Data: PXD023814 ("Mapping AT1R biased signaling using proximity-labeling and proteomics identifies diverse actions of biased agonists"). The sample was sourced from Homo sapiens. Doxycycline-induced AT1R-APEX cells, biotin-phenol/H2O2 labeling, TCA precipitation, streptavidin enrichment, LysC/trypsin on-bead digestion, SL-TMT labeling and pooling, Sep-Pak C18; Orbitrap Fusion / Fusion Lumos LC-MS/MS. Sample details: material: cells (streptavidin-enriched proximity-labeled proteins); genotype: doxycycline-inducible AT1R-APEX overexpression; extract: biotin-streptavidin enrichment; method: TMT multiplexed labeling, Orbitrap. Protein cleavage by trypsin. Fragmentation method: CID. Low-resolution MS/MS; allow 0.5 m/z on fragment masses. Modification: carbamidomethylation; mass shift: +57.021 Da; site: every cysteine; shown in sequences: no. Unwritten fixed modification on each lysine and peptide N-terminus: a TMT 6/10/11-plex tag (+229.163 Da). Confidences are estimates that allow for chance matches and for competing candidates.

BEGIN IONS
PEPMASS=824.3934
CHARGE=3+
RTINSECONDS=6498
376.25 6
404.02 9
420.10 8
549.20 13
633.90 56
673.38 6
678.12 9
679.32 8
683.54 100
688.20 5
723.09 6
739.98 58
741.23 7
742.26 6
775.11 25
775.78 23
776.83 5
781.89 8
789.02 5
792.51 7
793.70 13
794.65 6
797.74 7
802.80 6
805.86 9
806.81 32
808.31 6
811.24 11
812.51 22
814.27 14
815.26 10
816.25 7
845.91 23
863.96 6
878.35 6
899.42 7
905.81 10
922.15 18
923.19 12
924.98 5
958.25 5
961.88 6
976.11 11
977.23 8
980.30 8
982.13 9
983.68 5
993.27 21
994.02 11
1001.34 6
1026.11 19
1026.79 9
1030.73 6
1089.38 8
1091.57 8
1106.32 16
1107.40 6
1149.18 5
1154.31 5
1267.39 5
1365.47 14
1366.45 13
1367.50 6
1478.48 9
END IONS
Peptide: CVALSDYDLVLAEDEEMNR
How sure: high, 90%
Not ruled out: nothing close
Modified residues: only the fixed ones
Formula: C101[13C]4H168N25[15N]O38S2
Explained intensity: 52%
Peptide ends: one end was not made by the enzyme
Matched peaks:
683.54 b10++
739.98 b11++
633.90 b9++
775.78 b12++
993.27 y8
922.15 y7
1106.32 y9
1365.47 b10
1366.45 b10 iso1
549.20 y4
923.19 y7 iso1
976.11 y8-NH3
678.12 y5
1478.48 b11
1026.79 b16++
1089.38 y9-NH3
420.10 y3
977.23 y8-NH3 iso1
1107.40 y9 iso1
961.88 b15++
673.38 b4
1149.18 b18++